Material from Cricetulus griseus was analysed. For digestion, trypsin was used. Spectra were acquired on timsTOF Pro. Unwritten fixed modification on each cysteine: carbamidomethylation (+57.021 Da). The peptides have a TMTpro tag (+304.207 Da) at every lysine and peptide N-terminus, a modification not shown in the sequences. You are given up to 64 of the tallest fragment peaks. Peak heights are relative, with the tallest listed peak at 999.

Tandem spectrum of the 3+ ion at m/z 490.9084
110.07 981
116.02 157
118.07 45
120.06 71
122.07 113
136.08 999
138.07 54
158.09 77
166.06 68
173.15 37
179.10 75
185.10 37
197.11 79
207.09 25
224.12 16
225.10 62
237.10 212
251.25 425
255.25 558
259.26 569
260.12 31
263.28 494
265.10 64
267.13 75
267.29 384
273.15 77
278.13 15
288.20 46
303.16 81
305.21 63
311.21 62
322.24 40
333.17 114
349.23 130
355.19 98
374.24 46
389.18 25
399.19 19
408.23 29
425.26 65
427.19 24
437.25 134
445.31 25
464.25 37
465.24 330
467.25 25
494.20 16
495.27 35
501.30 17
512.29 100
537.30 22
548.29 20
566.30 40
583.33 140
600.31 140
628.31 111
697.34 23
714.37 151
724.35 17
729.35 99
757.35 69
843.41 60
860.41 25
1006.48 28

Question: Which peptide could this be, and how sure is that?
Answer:
1. CYEMASHLR, 99%

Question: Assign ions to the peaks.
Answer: {"110.07": "imm(H)", "136.08": "imm(Y)", "158.09": "y(1)-NH3", "207.09": "internal-SH-H2O", "225.10": "internal-SH", "288.20": "y(2)", "305.21": "whole tag", "408.23": "y(3)-NH3", "425.26": "y(3)", "437.25": "a(1)", "465.24": "b(1)", "495.27": "y(4)-NH3", "512.29": "y(4)", "566.30": "y(5)-NH3", "583.33": "y(5)", "600.31": "a(2)", "628.31": "b(2)", "697.34": "y(6)-NH3", "714.37": "y(6)", "729.35": "a(3)", "757.35": "b(3)", "843.41": "y(7)", "1006.48": "y(8)"}

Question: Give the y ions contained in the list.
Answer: y2, y3, y4, y5, y6, y7 and y8.

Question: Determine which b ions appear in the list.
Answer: b1, b2 and b3.

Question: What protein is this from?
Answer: Profilin (Pfn1, A0A3L7GNI5), residues 128 to 136 (shared; other genes: 1).